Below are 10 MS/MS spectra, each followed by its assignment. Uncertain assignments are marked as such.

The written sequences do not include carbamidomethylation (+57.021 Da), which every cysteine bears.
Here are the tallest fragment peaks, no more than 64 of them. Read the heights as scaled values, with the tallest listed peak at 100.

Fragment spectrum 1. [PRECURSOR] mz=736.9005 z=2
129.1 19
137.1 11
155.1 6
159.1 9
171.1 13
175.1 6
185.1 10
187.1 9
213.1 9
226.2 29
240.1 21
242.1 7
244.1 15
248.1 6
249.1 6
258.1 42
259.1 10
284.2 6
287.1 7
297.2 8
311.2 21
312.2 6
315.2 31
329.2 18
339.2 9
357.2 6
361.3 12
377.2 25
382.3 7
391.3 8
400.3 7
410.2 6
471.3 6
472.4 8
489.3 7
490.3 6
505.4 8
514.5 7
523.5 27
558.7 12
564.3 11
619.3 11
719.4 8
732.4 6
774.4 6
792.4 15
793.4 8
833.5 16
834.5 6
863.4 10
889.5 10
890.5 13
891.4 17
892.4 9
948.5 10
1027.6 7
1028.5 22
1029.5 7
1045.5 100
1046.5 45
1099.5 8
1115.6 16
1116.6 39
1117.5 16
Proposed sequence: IGSVAPDTINNHVK[Label:13C(6)15N(2)]
Confidence: high
Modified residues: a heavy SILAC label on K14
Chemical formula: C57[13C]6H105N17[15N]2O21
Error: -0.7 ppm
Matched intensity: 54%
Bonds covered: 11 of 13
Source protein: Nuclear receptor-binding protein (NRBP1, Q9UHY1)
Taxon: Homo sapiens
Observed mass: 1471.786 Da
Order taken from the database: I1-G2, H12-V13
Assignments: 155.1 y1, 391.3 y3, 505.4 y4, 619.3 y5, 732.4 y6, 833.5 y7, 948.5 y8, 1045.5 y9, 523.5 y9²⁺, 1116.6 y10, 558.7 y10²⁺, 171.1 b2, 258.1 b3, 357.2 b4, 137.1 y1-H2O, 1027.6 y9-H2O, 1028.5 y9-NH3, 1099.5 y10-NH3, 240.1 b3-H2O, 339.2 b4-H2O, 410.2 b5-H2O, 329.2 a4, 400.3 a5, 834.5 y7 M+1, 1029.5 y9-NH3 M+1, 1046.5 y9 M+1, 1117.5 y10 M+1

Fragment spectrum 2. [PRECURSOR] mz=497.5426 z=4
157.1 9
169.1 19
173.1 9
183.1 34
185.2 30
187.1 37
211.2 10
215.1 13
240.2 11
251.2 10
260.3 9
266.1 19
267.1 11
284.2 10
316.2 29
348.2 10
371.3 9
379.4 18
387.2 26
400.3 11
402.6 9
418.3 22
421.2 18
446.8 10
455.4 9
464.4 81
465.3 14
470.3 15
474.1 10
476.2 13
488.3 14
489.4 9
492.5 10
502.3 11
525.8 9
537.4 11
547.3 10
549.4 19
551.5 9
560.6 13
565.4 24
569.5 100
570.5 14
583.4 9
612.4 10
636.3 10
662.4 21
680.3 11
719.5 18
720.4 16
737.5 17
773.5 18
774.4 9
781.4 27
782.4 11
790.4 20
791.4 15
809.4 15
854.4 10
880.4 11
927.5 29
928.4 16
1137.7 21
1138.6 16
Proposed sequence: K[Label:13C(6)15N(2)]LPAFATIPIHQLQHEK[Label:13C(6)15N(2)]
Confidence: high
Modified residues: a heavy SILAC label on K1 and a heavy SILAC label on K17
Chemical formula: C80[13C]12H147N21[15N]4O23
Error: +1.4 ppm
Matched intensity: 46%
Bonds covered: 10 of 16
Source protein: E3 ubiquitin-protein ligase ZNF598 (ZNF598, Q86UK7)
Taxon: Homo sapiens
Observed mass: 1986.141 Da
Order taken from the database: K1-A4, A6-T7, P9-I10, E16-K17
Assignments: 284.2 y2, 421.2 y3, 211.2 y3²⁺, 549.4 y4, 662.4 y5, 790.4 y6, 927.5 y7, 464.4 y7²⁺, 1137.7 y9, 569.5 y9²⁺, 418.3 b4, 565.4 b5, 737.5 b7, 266.1 y2-H2O, 773.5 y6-NH3, 719.5 b7-H2O, 537.4 a5, 400.3 b4-H2O or b11³⁺, 774.4 y6-NH3 M+1, 928.4 y7 M+1, 1138.6 y9 M+1

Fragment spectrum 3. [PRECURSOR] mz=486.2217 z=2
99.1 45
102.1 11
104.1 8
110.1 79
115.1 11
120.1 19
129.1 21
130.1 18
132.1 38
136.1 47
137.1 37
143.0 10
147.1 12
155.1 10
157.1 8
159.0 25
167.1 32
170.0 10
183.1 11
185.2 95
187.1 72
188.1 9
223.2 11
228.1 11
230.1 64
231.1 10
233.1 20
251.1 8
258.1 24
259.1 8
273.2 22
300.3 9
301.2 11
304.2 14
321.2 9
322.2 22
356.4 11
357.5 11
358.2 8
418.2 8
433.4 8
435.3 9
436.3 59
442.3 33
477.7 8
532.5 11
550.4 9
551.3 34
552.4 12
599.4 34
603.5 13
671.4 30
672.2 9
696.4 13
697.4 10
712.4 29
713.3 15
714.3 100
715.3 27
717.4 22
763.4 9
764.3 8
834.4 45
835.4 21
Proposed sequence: AWYDNHR[Label:13C(6)15N(4)]
Confidence: high
Modified residues: a heavy SILAC label on R7
Chemical formula: C37[13C]6H56N10[15N]4O12
Error: +0.4 ppm
Matched intensity: 43%
Bonds covered: 5 of 6
Source protein: DnaJ homolog subfamily C member 21 (DNAJC21, Q5F1R6)
Taxon: Homo sapiens
Observed mass: 970.429 Da
Order taken from the database: A1-W2
Assignments: 185.2 y1, 322.2 y2, 436.3 y3, 551.3 y4, 714.3 y5, 258.1 b2, 167.1 y1-H2O, 304.2 y2-H2O, 418.2 y3-H2O, 230.1 a2, 110.1 H immonium, 136.1 Y immonium, 159.0 W immonium, 552.4 y4 M+1, 715.3 y5 M+1

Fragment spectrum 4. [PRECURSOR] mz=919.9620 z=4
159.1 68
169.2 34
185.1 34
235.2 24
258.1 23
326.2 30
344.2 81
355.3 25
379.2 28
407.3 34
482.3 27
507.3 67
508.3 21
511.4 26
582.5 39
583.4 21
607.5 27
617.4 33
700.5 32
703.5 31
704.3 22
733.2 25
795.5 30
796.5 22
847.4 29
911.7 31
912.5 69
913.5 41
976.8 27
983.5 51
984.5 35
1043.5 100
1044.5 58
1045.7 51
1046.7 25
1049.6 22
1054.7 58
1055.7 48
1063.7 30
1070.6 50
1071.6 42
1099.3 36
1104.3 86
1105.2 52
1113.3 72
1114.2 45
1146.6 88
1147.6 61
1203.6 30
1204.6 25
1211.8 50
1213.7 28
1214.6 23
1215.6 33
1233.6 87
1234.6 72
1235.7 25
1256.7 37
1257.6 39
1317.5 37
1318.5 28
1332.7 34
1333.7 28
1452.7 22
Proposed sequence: no confident match
Observed mass: 3675.819 Da

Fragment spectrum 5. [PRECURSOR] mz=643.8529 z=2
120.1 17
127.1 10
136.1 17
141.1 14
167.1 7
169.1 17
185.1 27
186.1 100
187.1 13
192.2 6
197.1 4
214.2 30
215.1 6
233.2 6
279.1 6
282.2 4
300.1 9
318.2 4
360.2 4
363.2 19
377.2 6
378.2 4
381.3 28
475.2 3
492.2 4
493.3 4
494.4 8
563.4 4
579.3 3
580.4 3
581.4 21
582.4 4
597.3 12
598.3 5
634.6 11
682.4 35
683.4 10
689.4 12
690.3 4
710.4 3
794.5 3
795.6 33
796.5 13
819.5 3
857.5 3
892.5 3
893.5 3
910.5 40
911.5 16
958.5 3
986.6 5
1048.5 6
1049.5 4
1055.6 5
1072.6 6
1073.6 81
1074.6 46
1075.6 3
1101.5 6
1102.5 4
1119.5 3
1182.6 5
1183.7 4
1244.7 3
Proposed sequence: NVYDLTSIPVR[Label:13C(6)15N(4)]
Confidence: high
Modified residues: a heavy SILAC label on R11
Chemical formula: C51[13C]6H93N11[15N]4O18
Error: +0.5 ppm
Matched intensity: 73%
Bonds covered: 8 of 10
Source protein: FAS-associated factor 1 (FAF1, Q9UNN5)
Taxon: Homo sapiens
Observed mass: 1285.691 Da
Order taken from the database: N1-V2, P9-V10
Assignments: 185.1 y1, 381.3 y3, 494.4 y4, 581.4 y5, 682.4 y6, 795.6 y7, 910.5 y8, 1073.6 y9, 214.2 b2, 377.2 b3, 492.2 b4, 167.1 y1-H2O, 363.2 y3-H2O, 563.4 y5-H2O, 892.5 y8-H2O, 893.5 y8-NH3, 1055.6 y9-H2O, 197.1 b2-NH3, 360.2 b3-NH3, 475.2 b4-NH3, 689.4 b6-NH3, 986.6 b9-NH3, 186.1 a2, 136.1 Y immonium, 582.4 y5 M+1, 683.4 y6 M+1, 690.3 b6-NH3 M+1, 796.5 y7 M+1, 911.5 y8 M+1, 1074.6 y9 M+1

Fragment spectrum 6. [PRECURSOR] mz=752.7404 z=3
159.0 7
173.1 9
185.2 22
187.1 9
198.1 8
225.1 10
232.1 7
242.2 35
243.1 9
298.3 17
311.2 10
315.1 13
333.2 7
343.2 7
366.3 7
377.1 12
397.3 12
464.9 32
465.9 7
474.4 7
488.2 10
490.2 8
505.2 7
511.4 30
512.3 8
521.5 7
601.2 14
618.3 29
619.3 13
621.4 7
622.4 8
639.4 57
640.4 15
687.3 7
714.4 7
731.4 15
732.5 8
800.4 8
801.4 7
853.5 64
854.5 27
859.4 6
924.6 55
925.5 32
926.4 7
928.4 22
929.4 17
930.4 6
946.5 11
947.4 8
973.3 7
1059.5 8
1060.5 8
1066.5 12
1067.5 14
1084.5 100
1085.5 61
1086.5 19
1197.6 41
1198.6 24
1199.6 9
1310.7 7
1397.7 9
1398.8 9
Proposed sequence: IQFNDLQSLLCATLQNVLR[Label:13C(6)15N(4)]
Confidence: high
Modified residues: a heavy SILAC label on R19
Chemical formula: C92[13C]6H164N24[15N]4O30S
Error: +1.0 ppm
Matched intensity: 74%
Bonds covered: 14 of 18
Source protein: Importin subunit beta-1 (KPNB1, Q14974)
Taxon: Homo sapiens
Observed mass: 2255.199 Da
Order taken from the database: I1-Q2, F3-D5, T13-L14
Assignments: 185.2 y1, 298.3 y2, 397.3 y3, 511.4 y4, 639.4 y5, 853.5 y7, 924.6 y8, 1084.5 y9, 1197.6 y10, 1310.7 y11, 1397.7 y12, 242.2 b2, 618.3 b5, 731.4 b6, 366.3 b6²⁺, 859.4 b7, 946.5 b8, 1059.5 b9, 621.4 y5-H2O, 622.4 y5-NH3, 225.1 b2-NH3, 601.2 b5-NH3, 714.4 b6-NH3, 928.4 b8-H2O, 521.5 b9-H2O²⁺, 800.4 b14-H2O²⁺, 512.3 y4 M+1, 619.3 b5 M+1, 640.4 y5 M+1, 732.5 b6 M+1, 854.5 y7 M+1, 925.5 y8 M+1, 947.4 b8 M+1, 1085.5 y9 M+1, 1198.6 y10 M+1, 1398.8 y12 M+1

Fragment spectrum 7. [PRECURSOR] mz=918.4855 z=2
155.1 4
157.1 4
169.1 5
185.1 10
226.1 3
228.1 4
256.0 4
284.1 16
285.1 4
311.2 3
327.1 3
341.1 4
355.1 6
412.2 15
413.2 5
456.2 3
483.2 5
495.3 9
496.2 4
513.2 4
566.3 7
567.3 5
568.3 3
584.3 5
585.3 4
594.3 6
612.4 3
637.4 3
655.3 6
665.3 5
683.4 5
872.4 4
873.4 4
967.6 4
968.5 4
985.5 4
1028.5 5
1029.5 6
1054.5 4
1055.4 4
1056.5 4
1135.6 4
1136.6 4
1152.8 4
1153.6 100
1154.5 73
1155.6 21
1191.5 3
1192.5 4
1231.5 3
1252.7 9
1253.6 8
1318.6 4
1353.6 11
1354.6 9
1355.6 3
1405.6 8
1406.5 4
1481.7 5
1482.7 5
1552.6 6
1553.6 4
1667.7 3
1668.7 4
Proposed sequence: APGEQTVPALNLQNAFR[Label:13C(6)15N(4)]
Confidence: high
Modified residues: a heavy SILAC label on R17
Chemical formula: C74[13C]6H128N20[15N]4O25
Error: -0.0 ppm
Matched intensity: 58%
Bonds covered: 10 of 16
Source protein: FACT complex subunit SPT16 (SUPT16H, Q9Y5B9)
Taxon: Homo sapiens
Observed mass: 1834.956 Da
Order taken from the database: A1-P2, P8-A9, N11-L12, Q13-F16
Assignments: 185.1 y1, 872.4 y7, 985.5 y8, 1153.6 y10, 1252.7 y11, 1353.6 y12, 169.1 b2, 226.1 b3, 355.1 b4, 483.2 b5, 584.3 b6, 683.4 b7, 1191.5 b12, 967.6 y8-H2O, 1135.6 y10-H2O, 1136.6 y10-NH3, 566.3 b6-H2O, 665.3 b7-H2O, 327.1 a4, 655.3 a7, 1154.5 y10 M+1, 1253.6 y11 M+1, 1354.6 y12 M+1

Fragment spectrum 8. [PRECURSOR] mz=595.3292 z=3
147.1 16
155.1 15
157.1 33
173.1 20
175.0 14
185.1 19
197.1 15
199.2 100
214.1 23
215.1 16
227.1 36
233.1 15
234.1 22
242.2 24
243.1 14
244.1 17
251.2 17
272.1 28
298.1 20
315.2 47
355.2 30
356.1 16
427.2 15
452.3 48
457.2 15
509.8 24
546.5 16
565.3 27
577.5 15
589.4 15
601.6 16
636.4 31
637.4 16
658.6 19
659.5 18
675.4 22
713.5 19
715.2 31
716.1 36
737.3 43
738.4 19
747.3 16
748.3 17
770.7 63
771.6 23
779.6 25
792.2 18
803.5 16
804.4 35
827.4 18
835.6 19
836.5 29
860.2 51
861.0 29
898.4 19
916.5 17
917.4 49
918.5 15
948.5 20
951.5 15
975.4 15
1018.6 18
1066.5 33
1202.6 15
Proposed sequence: ILQINK[Label:13C(6)15N(2)]DDVTALHCK[Label:13C(6)15N(2)]
Confidence: high
Modified residues: a heavy SILAC label on K6 and a heavy SILAC label on K15
Chemical formula: C64[13C]12H130N18[15N]4O24S
Error: +1.4 ppm
Matched intensity: 39%
Bonds covered: 12 of 14
Source protein: Signal recognition particle subunit SRP72 (SRP72, O76094)
Taxon: Homo sapiens
Observed mass: 1782.966 Da
Order taken from the database: I4-N5
Assignments: 155.1 y1, 315.2 y2, 452.3 y3, 565.3 y4, 636.4 y5, 737.3 y6, 836.5 y7, 951.5 y8, 1066.5 y9, 1202.6 y10, 715.2 y12²⁺, 779.6 y13²⁺, 227.1 b2, 355.2 b3, 948.5 b8, 298.1 y2-NH3, 199.2 a2, 589.4 prec-H2O³⁺, 637.4 y5 M+1, 738.4 y6 M+1

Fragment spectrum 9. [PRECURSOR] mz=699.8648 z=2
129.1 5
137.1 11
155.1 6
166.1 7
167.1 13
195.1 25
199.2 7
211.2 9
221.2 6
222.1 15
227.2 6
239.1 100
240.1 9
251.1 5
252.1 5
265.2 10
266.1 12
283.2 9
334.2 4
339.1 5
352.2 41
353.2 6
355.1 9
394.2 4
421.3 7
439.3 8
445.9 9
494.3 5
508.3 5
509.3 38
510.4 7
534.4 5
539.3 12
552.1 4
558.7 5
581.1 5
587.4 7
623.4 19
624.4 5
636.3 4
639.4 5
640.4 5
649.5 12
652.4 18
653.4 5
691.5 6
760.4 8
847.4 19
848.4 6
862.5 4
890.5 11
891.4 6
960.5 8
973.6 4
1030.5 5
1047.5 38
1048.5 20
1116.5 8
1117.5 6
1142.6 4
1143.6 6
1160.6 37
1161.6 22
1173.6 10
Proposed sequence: THLSLSHNPEQK[Label:13C(6)15N(2)]
Confidence: high
Modified residues: a heavy SILAC label on K12
Chemical formula: C53[13C]6H95N17[15N]2O20
Error: +0.6 ppm
Matched intensity: 75%
Bonds covered: 10 of 11
Source protein: C-1-tetrahydrofolate synthase, cytoplasmic (MTHFD1, P11586)
Taxon: Homo sapiens
Observed mass: 1397.715 Da
Order taken from the database: P9-E10
Assignments: 155.1 y1, 283.2 y2, 509.3 y4, 623.4 y5, 760.4 y6, 847.4 y7, 960.5 y8, 1047.5 y9, 1160.6 y10, 649.5 y11²⁺, 239.1 b2, 352.2 b3, 439.3 b4, 639.4 b6, 890.5 b8, 445.9 b8²⁺, 1116.5 b10, 137.1 y1-H2O, 265.2 y2-H2O, 266.1 y2-NH3, 394.2 y3-H2O, 1030.5 y9-NH3, 1142.6 y10-H2O, 1143.6 y10-NH3, 221.2 b2-H2O, 222.1 b2-NH3, 334.2 b3-H2O, 421.3 b4-H2O, 534.4 b5-H2O, 211.2 a2, 862.5 a8, 353.2 b3 M+1, 510.4 y4 M+1, 624.4 y5 M+1, 848.4 y7 M+1, 891.4 b8 M+1, 1048.5 y9 M+1, 1117.5 b10 M+1, 1161.6 y10 M+1

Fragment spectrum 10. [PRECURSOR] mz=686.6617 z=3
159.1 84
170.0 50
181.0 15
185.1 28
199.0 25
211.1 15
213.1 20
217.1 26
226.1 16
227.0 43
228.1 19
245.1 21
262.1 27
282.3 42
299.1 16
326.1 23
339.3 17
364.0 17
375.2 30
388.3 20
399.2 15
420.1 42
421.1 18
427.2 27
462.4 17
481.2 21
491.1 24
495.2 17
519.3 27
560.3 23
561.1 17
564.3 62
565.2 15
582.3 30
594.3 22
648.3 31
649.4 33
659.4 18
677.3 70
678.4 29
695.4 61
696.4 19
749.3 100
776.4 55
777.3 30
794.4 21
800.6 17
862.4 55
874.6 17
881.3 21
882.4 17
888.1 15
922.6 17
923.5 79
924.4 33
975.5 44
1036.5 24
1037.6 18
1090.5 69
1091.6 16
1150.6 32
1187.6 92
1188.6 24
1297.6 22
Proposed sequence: EDENSWFNLFVIHQNR[Label:13C(6)15N(4)]
Confidence: high
Modified residues: a heavy SILAC label on R16
Chemical formula: C86[13C]6H130N22[15N]4O28
Error: +0.1 ppm
Matched intensity: 41%
Bonds covered: 11 of 15
Source protein: Double-strand break repair protein MRE11 (MRE11, P49959)
Taxon: Homo sapiens
Observed mass: 2056.963 Da
Order taken from the database: E1-D2, E3-W6
Assignments: 185.1 y1, 299.1 y2, 427.2 y3, 564.3 y4, 677.3 y5, 339.3 y5²⁺, 776.4 y6, 923.5 y7, 462.4 y7²⁺, 1036.5 y8, 519.3 y8²⁺, 1150.6 y9, 1297.6 y10, 649.4 y10²⁺, 245.1 b2, 659.4 y5-H2O, 227.0 b2-H2O, 217.1 a2, 159.1 W immonium, 565.2 y4 M+1, 678.4 y5 M+1, 777.3 y6 M+1, 924.4 y7 M+1, 1037.6 y8 M+1

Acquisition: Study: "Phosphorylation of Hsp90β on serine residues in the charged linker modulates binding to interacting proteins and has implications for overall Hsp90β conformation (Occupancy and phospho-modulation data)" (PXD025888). Taxonomy: Homo sapiens. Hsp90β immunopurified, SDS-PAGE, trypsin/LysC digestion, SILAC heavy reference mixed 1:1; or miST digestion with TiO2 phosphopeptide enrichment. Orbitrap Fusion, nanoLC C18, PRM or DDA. The experiment used Orbitrap Fusion as its mass spectrometer. Low-resolution MS/MS; allow 0.5 m/z on fragment masses.